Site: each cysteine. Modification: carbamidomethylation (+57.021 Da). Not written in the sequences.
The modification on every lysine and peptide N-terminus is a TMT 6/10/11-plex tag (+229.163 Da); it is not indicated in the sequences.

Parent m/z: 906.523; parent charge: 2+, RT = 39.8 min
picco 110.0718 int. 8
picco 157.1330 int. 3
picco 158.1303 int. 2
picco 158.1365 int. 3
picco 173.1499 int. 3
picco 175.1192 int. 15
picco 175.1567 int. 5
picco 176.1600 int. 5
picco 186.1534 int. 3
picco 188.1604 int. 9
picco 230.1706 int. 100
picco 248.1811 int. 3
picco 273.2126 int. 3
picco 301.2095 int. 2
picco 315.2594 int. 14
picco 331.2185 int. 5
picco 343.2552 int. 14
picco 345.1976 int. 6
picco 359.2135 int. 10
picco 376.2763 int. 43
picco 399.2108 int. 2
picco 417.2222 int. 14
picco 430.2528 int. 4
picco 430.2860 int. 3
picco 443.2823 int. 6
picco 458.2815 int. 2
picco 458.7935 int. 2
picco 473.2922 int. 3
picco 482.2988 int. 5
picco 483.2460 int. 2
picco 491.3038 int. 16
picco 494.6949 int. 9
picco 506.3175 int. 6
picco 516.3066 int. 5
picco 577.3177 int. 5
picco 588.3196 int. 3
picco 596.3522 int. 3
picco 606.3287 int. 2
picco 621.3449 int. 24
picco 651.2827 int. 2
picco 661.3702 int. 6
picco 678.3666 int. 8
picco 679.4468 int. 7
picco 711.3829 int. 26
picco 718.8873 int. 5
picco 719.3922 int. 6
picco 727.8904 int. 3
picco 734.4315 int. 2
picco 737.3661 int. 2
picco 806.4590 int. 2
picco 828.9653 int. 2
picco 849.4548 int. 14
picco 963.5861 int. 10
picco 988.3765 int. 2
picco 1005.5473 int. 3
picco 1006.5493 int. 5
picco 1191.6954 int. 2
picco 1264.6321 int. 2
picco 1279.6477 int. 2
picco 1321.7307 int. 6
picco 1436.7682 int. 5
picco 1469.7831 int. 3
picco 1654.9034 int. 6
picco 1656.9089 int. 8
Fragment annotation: 376.2763 (y(1)) | 491.3038 (y(2)) | 606.3287 (y(3)) | 963.5861 (y(4)) | 482.2988 (y(4)++) | 1191.6954 (y(6)) | 596.3522 (y(6)++) | 1469.7831 (y(8)) | 343.2552 (b(1)) | 506.3175 (b(2)) | 621.3449 (b(3)) | 734.4315 (b(4)) | 849.4548 (b(5)) | 1321.7307 (b(7)) | 661.3702 (b(7)++) | 1436.7682 (b(8)) | 718.8873 (b(8)++) | 473.2922 (y(2)-H2O) | 588.3196 (y(3)-H2O) | 315.2594 (a(1)) | 230.1706 (tag ion) | 719.3922 (b(8)++ M+1)
Best hit: LYDLDKDDK
Probability correct: 0.99
Modifications: only the fixed ones
Chemical formula: C73[13C]12H137N14[15N]3O25
Explained intensity: 57%
Backbone bonds with an ion: 8 of 8
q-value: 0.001
Organism: Mus musculus
Residues whose order the peaks leave open: none

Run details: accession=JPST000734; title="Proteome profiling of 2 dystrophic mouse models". Sample: Mus musculus. Sample conditions: strain: C57BL/6 background; material: tibialis anterior muscle; health: mixed: healthy and Duchenne muscular dystrophy models; multiplexed genotypes: wild type, mdx, mdx52 (3 mice each); fraction: IEF fraction 32. The proteins were cleaved with trypsin. Spectra were recorded on Q Exactive using HCD fragmentation.